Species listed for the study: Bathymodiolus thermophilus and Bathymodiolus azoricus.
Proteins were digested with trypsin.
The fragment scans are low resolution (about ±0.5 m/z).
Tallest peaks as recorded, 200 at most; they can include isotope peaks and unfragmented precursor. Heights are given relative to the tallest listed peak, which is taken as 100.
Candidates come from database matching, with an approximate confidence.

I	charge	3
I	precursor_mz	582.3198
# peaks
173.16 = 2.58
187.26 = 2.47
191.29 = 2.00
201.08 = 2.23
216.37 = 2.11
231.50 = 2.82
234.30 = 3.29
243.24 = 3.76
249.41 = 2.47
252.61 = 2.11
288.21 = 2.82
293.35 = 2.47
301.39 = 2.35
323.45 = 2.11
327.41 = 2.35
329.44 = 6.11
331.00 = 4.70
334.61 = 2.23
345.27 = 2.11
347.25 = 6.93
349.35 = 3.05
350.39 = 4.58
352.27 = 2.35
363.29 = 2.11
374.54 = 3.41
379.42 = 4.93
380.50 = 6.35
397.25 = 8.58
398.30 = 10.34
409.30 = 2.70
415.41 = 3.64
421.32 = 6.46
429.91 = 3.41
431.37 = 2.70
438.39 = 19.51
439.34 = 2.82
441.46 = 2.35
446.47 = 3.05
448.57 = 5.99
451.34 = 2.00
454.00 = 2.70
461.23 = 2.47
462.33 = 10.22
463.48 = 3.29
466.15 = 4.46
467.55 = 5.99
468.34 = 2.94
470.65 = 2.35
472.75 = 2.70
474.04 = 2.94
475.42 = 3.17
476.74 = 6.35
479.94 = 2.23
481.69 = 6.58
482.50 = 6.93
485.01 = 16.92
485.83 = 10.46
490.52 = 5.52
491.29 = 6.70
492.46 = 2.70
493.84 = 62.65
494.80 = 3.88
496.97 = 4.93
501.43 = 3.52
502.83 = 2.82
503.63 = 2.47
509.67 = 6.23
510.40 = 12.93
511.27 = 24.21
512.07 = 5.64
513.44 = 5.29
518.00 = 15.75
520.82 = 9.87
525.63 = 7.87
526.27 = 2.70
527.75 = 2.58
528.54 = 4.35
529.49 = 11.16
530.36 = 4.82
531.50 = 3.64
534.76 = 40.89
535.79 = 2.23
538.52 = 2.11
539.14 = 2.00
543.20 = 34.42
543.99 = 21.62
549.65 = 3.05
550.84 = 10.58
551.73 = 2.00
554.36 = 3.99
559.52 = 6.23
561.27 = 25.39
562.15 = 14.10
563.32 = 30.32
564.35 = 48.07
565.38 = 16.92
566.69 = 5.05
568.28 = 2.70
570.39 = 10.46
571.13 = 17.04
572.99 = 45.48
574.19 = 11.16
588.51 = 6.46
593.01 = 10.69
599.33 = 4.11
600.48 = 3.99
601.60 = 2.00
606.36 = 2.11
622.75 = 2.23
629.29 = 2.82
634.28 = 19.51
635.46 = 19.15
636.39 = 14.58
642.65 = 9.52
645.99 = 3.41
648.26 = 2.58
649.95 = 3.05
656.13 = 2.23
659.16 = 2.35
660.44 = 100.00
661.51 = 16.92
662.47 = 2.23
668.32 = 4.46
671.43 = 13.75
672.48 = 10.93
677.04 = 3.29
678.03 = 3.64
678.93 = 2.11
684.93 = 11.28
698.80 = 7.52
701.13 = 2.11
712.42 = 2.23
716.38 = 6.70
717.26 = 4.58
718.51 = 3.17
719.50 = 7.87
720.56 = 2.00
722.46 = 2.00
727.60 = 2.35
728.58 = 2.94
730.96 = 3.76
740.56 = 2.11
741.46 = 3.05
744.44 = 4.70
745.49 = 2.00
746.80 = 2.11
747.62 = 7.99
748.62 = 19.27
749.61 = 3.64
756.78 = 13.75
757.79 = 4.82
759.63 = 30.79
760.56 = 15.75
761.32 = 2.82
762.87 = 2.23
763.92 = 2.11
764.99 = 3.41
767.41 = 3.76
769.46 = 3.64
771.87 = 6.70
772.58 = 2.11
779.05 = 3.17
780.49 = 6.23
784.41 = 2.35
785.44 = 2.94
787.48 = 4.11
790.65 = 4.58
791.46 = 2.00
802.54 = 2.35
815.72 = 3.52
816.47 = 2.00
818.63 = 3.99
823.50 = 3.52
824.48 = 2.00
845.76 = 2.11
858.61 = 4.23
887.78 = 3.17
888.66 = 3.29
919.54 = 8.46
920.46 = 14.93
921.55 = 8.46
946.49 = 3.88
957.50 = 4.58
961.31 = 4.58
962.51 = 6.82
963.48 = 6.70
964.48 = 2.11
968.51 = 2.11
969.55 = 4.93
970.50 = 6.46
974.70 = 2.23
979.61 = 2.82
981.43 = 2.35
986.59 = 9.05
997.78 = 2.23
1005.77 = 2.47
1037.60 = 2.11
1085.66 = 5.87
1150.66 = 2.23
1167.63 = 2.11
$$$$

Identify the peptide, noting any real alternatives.
VSLKDSNNQVVVLDSK (very strong, 99%)

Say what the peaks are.
462.33 is y4, 561.27 is y5, 660.44 is y6, 759.63 is y7, 744.44 is b7, 986.59 is b9, 493.84 is b9²⁺, 642.65 is b12²⁺, 756.78 is b14²⁺, 485.01 is b9-H2O²⁺, 534.76 is b10-H2O²⁺ or b10-NH3²⁺, 543.20 is b10²⁺ or b5, 593.01 is b11²⁺ or y11-H2O²⁺, 463.48 is y4 isotope, 661.51 is y6 isotope, 745.49 is b7 isotope, 760.56 is y7 isotope

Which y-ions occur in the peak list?
y4, y5, y6 and y7.